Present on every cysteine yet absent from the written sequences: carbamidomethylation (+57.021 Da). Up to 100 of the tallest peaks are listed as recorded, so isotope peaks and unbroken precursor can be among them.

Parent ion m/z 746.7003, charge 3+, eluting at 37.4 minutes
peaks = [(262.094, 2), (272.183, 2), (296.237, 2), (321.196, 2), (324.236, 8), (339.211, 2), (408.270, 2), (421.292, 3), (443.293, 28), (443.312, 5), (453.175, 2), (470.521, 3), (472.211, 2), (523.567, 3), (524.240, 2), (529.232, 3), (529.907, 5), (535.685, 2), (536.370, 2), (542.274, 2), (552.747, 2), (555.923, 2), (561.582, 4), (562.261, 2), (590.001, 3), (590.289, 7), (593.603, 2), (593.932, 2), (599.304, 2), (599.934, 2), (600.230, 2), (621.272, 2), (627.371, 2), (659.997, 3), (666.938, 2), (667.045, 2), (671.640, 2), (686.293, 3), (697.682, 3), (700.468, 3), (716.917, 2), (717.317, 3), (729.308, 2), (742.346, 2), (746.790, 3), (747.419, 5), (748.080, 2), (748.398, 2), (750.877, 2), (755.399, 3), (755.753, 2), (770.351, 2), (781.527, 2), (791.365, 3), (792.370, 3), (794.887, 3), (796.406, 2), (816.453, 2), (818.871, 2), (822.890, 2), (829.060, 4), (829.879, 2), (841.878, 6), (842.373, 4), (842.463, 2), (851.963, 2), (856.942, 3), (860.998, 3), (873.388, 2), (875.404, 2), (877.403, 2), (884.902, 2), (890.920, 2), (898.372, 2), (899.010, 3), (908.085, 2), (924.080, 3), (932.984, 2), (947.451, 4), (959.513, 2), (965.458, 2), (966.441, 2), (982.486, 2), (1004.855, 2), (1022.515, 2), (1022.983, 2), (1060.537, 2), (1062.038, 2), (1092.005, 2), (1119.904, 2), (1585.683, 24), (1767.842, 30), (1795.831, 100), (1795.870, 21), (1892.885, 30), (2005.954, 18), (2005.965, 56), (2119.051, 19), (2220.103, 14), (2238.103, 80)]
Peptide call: HGEEFSSSSRHESQPIPLLT
ID confidence: 99%
Alternative assignments: none found
Molecular formula: C96H148N28O34
Precursor mass error: +3.5 ppm
Backbone bonds with an ion: 11 of 19
Termini: one end was not made by the enzyme
Residues whose order the peaks leave open: H1-G2, F5-R10, E12-S13
Peaks accounted for:
443.293,y4
453.175,b4
552.747,b10++
621.272,b11++
729.308,b13++
841.878,b15++
842.373,b15++ 13C
1022.515,y18++
1585.683,b14
1795.831,b16
1892.885,b17
2005.954,b18
2119.051,b19
2238.103,prec

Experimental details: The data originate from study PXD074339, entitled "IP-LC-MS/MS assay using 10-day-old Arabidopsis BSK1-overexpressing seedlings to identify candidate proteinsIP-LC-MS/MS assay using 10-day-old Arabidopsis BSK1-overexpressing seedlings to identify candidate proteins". The biological material was derived from Arabidopsis thaliana. Experimental condition: material: seedlings; time: 10 days; extract: anti-GFP immunoprecipitation. Proteins were proteolysed with trypsin. The fragmentation method was CID, and the measurements were made on timsTOF Pro.